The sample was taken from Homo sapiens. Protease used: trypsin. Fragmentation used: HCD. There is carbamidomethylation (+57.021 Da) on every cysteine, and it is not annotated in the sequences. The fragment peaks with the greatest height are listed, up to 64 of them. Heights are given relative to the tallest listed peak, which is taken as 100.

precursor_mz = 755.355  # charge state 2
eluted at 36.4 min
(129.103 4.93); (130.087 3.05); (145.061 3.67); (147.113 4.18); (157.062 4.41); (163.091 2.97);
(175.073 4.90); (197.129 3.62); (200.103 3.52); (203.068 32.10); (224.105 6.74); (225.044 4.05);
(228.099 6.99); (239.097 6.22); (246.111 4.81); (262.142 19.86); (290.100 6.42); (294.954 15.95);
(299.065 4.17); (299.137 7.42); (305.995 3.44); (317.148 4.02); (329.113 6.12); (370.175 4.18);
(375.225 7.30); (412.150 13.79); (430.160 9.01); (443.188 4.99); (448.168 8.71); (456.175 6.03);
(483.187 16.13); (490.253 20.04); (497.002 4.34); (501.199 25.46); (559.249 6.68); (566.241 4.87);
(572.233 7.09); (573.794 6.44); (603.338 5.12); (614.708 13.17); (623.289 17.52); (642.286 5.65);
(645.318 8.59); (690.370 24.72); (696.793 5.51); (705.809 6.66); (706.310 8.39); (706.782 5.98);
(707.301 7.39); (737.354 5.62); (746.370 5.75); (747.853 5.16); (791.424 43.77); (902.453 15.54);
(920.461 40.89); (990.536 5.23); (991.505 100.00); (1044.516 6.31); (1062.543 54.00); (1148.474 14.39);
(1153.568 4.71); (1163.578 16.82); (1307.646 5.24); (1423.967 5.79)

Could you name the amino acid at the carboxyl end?
That is lysine (K).

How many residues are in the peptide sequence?
15 residues long.

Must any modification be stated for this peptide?
Yes, it has deamidation on Q8.

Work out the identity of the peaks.
147.113: y1+; 262.142: y2+; 375.225: y3+; 490.253: y4+; 603.338: y5+; 690.370: y6+; 791.424: y7+; 920.461: y8+; 991.505: y9+; 1062.543: y10+; 1163.578: y11+; 1307.646: y13+; 203.068: b2+; 290.100: b3+; 448.168: b5+; 129.103: y1-H2O+; 130.087: y1-NH3+; 902.453: y8-H2O+; 1044.516: y10-H2O+; 645.318: y13-H2O++; 329.113: b4-H2O+; 430.160: b5-H2O+; 501.199: b6-H2O+; 572.233: b7-H2O+; 175.073: a2+; 145.061: int. SG; 228.099: int. SGT-H2O; 246.111: int. SGT; 317.148: int. SGTA

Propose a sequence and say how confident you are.
1. SDSGTAAQ(+0.98)TSLDIDK | 99%

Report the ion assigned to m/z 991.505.
m/z 991.505 = y9+; the last 9 residues (AQTSLDIDK), charge 1+.